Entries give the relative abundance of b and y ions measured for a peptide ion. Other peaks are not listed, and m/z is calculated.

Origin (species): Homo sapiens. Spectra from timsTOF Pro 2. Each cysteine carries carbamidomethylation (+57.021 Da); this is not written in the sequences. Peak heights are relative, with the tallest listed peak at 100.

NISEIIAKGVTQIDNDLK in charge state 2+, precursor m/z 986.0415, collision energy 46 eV
-----
(260.197 36) "y2"
(444.209 40) "b4"
(489.267 100) "y4"
(557.293 51) "b5"
(604.294 57) "y5"
(670.377 43) "b6"
(717.378 31) "y6"
(741.414 26) "b7"
(845.436 81) "y7"
(869.509 44) "b8"
(946.484 55) "y8"
(1025.599 56) "b10"
(1045.552 43) "y9"
(1102.574 60) "y10"
(1126.647 24) "b11"
(1230.669 68) "y11"
(1254.705 34) "b12"
(1301.706 6) "y12"
(1367.789 12) "b13"
(1414.790 23) "y13"
(1527.874 6) "y14"
-----

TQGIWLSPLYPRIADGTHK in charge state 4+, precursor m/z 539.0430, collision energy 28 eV
-----
(284.172 73) "y2"
(385.219 51) "y3"
(400.219 94) "b4"
(497.775 61) "y9^2"
(579.307 60) "y10^2"
(586.298 100) "b5"
(628.305 47) "y6"
(635.849 91) "y11^2"
(684.375 59) "y12^2"
(699.382 6) "b6"
(727.891 67) "y13^2"
(784.433 59) "y14^2"
(786.414 58) "b7"
(996.551 48) "b9"
(1157.606 6) "y10"
-----

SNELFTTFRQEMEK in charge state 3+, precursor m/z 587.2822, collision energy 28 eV
-----
(202.082 17) "b2"
(276.155 16) "y2"
(331.125 22) "b3"
(407.196 14) "y3"
(444.209 14) "b4"
(484.237 22) "y7^2"
(534.761 28) "y8^2"
(536.238 13) "y4"
(585.285 74) "y9^2"
(591.277 6) "b5"
(658.819 100) "y10^2"
(715.361 36) "y11^2"
(779.882 42) "y12^2"
(820.398 23) "y6"
(836.904 19) "y13^2"
(967.467 15) "y7"
(1068.514 9) "y8"
(1169.562 10) "y9"
-----

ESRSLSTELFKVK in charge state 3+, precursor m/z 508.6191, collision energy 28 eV
-----
(330.669 35) "b6^2"
(373.183 30) "b3"
(374.276 59) "y3"
(382.239 50) "y6^2"
(432.763 56) "y7^2"
(445.714 41) "b8^2"
(460.215 26) "b4"
(476.279 43) "y8^2"
(521.345 100) "y4"
(573.299 23) "b5"
(575.791 31) "b10^2"
(576.337 28) "y10^2"
(634.429 74) "y5"
(639.838 66) "b11^2"
(654.388 23) "y11^2"
(660.331 33) "b6"
(689.372 28) "b12^2"
(697.904 34) "y12^2"
(761.379 47) "b7"
(763.471 67) "y6"
(864.519 30) "y7"
(890.421 64) "b8"
(951.551 62) "y8"
(1003.505 18) "b9"
(1150.574 27) "b10"
(1278.669 21) "b11"
-----

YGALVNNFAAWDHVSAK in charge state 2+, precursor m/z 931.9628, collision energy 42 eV
-----
(292.129 75) "b3"
(305.182 46) "y3"
(404.250 61) "y4"
(405.213 58) "b4"
(656.336 52) "y6"
(842.416 100) "y7"
(913.453 57) "y8"
(984.490 88) "y9"
(1021.510 44) "b10"
(1131.558 74) "y10"
(1245.601 38) "y11"
(1359.644 8) "y12"
(1558.744 40) "b14"
-----

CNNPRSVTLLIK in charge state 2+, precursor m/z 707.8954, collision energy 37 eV
-----
(260.197 85) "y2"
(373.281 10) "y3"
(486.365 72) "y4"
(587.413 77) "y5"
(642.278 63) "b5"
(929.426 81) "b8"
(1042.510 68) "b9"
(1155.594 100) "b10"
(1268.678 96) "b11"
-----

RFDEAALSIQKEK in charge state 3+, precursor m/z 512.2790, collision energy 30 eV
-----
(276.155 14) "y2"
(304.177 15) "b2"
(345.664 14) "b6^2"
(366.716 10) "y6^2"
(404.250 11) "y3"
(419.204 31) "b3"
(423.258 15) "y7^2"
(458.777 11) "y8^2"
(532.309 13) "y4"
(548.246 19) "b4"
(566.293 11) "b10^2"
(619.283 30) "b5"
(630.341 6) "b11^2"
(645.393 17) "y5"
(690.321 100) "b6"
(732.425 38) "y6"
(803.405 10) "b7"
(845.509 33) "y7"
(890.437 8) "b8"
(916.546 4) "y8"
(1003.521 5) "b9"
(1131.579 8) "b10"
-----

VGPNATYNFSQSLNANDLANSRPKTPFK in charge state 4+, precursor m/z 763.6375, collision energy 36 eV
-----
(368.193 62) "b4"
(540.278 95) "b6"
(629.867 74) "y11^2"
(687.380 84) "y12^2"
(703.341 42) "b7"
(717.429 58) "y6"
(744.402 98) "y13^2"
(779.920 97) "y14^2"
(817.384 84) "b8"
(836.942 68) "y15^2"
(893.484 92) "y16^2"
(937.000 83) "y17^2"
(964.452 39) "b9"
(1001.029 100) "y18^2"
(1044.545 88) "y19^2"
(1258.727 39) "y11"
(1487.797 10) "y13"
-----

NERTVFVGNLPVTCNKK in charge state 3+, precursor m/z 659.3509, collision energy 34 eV
-----
(374.193 33) "b6^2"
(375.202 27) "y6^2"
(389.251 48) "y3"
(400.194 35) "b3"
(423.727 37) "b7^2"
(423.729 100) "y7^2"
(452.238 28) "b8^2"
(480.271 38) "y8^2"
(501.242 3) "b4"
(509.259 44) "b9^2"
(549.281 30) "y4"
(565.801 38) "b10^2"
(565.803 68) "y10^2"
(600.310 29) "b5"
(615.337 30) "y11^2"
(650.329 56) "y5"
(738.406 37) "y13^2"
(747.378 41) "b6"
(749.397 46) "y6"
(846.447 82) "b7"
(846.450 89) "y7"
(903.468 18) "b8"
(959.534 12) "y8"
(1017.511 78) "b9"
(1073.577 19) "y9"
(1130.595 22) "b10"
(1130.599 17) "y10"
(1326.716 8) "b12"
-----

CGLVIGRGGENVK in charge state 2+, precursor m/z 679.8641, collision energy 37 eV
-----
(218.059 31) "b2"
(246.181 48) "y2"
(331.143 100) "b3"
(360.224 39) "y3"
(430.212 46) "b4"
(489.267 5) "y4"
(543.296 14) "b5"
(546.288 29) "y5"
(603.310 35) "y6"
(756.419 37) "b7"
(759.411 11) "y7"
(816.432 60) "y8"
(870.461 33) "b9"
(929.516 49) "y9"
(999.504 27) "b10"
(1028.585 37) "y10"
(1113.547 31) "b11"
(1141.669 34) "y11"
(1198.690 33) "y12"
(1212.615 52) "b12"
-----

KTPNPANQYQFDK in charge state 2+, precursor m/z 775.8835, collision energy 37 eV
-----
(262.140 83) "y2"
(409.208 73) "y3"
(441.246 100) "b4"
(538.298 39) "b5"
(700.330 69) "y5"
(942.432 23) "y7"
(1014.500 50) "b9"
(1110.521 53) "y9"
(1289.627 88) "b11"
(1321.617 8) "y11"
(1404.654 58) "b12"
(1422.665 25) "y12"
-----